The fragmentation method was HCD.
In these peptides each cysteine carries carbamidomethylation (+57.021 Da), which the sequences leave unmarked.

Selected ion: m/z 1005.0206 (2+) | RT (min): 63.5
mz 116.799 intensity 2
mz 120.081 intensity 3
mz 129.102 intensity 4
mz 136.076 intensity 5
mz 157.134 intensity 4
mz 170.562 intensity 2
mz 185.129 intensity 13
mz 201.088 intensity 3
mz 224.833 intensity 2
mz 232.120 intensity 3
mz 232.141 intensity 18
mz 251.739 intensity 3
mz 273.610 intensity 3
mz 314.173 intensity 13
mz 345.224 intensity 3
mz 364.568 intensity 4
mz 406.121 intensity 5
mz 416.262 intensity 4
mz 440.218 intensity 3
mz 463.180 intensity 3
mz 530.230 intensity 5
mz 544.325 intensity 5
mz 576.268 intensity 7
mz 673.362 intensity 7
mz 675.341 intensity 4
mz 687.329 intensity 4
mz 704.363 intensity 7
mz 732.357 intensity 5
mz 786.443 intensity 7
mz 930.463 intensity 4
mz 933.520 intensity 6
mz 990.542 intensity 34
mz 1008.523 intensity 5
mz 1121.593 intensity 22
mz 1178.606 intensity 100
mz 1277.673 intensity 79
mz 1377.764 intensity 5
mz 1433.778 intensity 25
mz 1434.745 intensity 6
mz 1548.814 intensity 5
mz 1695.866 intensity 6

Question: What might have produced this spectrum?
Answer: LAEFDGVVGMGFIEQAIGR (confident)

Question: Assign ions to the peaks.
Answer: imm. F = 120.081 | a(2) = 157.134 | b(2) = 185.129 | int AE = 201.088 | y(2) = 232.141 | b(3) = 314.173 | y(3) = 345.224 | y(4) = 416.262 | y(5) = 544.325 | b(5) = 576.268 | y(6) = 673.362 | a(7) = 704.363 | b(7) = 732.357 | y(7) = 786.443 | y(8) = 933.520 | y(9) = 990.542 | y(10) = 1121.593 | y(11) = 1178.606 | y(12) = 1277.673 | y(14) = 1433.778 | y(15) = 1548.814 | y(16) = 1695.866

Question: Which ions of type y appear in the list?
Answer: y2, y3, y4, y5, y6, y7, y8, y9, y10, y11, y12, y14, y15 and y16.

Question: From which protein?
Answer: Renin (REN, P00797), residues 187 to 205.

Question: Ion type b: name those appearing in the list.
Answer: b2, b3, b5 and b7.